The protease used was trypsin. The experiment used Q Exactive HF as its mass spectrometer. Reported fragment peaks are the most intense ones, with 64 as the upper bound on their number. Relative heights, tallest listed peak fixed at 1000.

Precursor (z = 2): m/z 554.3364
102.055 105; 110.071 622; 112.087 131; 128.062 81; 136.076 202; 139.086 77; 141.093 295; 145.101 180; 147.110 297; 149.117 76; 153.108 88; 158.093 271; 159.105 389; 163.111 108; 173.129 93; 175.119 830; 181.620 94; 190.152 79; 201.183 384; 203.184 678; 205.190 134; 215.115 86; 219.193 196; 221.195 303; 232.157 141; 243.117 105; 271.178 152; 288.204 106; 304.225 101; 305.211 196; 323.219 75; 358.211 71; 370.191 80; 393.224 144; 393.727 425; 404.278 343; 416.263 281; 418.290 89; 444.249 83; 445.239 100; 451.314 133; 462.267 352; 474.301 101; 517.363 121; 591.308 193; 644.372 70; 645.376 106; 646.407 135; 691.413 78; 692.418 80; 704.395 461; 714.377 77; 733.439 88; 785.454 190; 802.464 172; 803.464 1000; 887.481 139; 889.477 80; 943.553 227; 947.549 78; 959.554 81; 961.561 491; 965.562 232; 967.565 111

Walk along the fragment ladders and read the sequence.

With a charge of 2+, the precursor at m/z 554.3364 amounts to 1106.658 Da as a neutral molecule.

Start at 19.018 (water plus a proton) and follow the y series from the C-terminus:
y1 175.119: +156.101 = R
y2 288.204: +113.085 = L/I
y4 462.267: +174.063 = a mass that would fit S + S
y5 591.308: +129.041 = E
y6 704.395: +113.087 = L/I
End of the y ladder to MH+: 403.27 = V with the terminal +304.21

From a start of one proton (1.007), the b ions read from the N-terminal end:
b1 404.278: +403.271 = V with the terminal +304.21
b2 517.363: +113.085 = L/I
b3 646.407: +129.044 = E
b4 733.439: +87.032 = S
Mass difference, last b ion to MH+ minus H2O: 356.22 = residues left unassigned

The complement of y 288.204 lies 87.03 from b 733.439: S

[+304.2054]-VLESSIR, calculated mass 1106.660 Da, is the peptide that was matched. Note that the steps do not separate L from I.

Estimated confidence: very strong
Matched peaks: immonium E 102.055, immonium R-NH3 112.087, y1-NH3 158.093, y1 175.119, y2-NH3 271.178, y2 288.204, tag ion 305.211, y3-NH3 358.211, b1 404.278, y4-NH3 445.239, y4 462.267, b2 517.363, y5 591.308, b3 646.407, y6 704.395, b4 733.439, b5-H2O 802.464